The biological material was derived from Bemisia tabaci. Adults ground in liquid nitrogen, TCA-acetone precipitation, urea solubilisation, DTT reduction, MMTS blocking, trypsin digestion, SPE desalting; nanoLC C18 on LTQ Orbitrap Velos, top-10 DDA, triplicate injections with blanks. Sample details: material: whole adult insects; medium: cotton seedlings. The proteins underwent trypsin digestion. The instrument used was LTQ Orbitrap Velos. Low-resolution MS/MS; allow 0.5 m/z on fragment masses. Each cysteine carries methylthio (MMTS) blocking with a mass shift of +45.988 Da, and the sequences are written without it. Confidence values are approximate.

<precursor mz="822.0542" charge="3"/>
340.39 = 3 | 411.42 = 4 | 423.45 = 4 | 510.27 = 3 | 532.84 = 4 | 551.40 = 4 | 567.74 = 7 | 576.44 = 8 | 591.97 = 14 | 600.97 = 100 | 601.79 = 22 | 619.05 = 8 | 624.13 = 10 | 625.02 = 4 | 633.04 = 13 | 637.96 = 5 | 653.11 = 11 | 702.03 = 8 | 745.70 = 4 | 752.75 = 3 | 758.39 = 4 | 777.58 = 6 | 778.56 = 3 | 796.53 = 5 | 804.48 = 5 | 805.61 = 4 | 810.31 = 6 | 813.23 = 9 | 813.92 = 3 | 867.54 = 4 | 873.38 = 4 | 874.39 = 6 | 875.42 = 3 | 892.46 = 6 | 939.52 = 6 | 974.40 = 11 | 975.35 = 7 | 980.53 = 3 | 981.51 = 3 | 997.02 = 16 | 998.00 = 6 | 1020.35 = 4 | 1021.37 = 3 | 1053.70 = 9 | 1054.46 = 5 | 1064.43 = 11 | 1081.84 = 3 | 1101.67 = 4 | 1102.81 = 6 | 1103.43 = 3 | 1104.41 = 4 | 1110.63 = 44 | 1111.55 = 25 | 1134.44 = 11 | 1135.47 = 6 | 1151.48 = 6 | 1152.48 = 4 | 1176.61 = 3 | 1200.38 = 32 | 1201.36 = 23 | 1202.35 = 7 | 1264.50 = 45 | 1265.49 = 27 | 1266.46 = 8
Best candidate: LMNLDQEHLGIPETDYSCVIK
Conf.: 0.99
PTMs: only the fixed ones
Chemical formula: C106H170N26O35S3
Mass error: -3.1 ppm
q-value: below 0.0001
Protein's organism: Bemisia tabaci
Residues whose order the peaks leave open: L1-M2, N3-L4, Q6-H8, L9-G10, Y16-K21
Fragment matches:
m/z 600.97: y10++
m/z 1264.50: b11+
m/z 1110.63: y19++
m/z 1200.38: y10+
m/z 1265.49: b11+ M+1
m/z 1201.36: y10+ M+1
m/z 997.02: y17++
m/z 591.97: y10-H2O++ or y10-NH3++
m/z 633.04: b11++
m/z 1134.44: b10-NH3+
m/z 974.40: y8+
m/z 1053.70: y18++ or b18++
m/z 576.44: b10++
m/z 975.35: y8+ M+1
m/z 1135.47: b10-NH3+ M+1
m/z 1151.48: b10+
m/z 939.52: y16++
m/z 796.53: b14++
m/z 758.39: y6+
m/z 1152.48: b10+ M+1
m/z 873.38: y7+
m/z 1103.43: y9+
m/z 981.51: b8+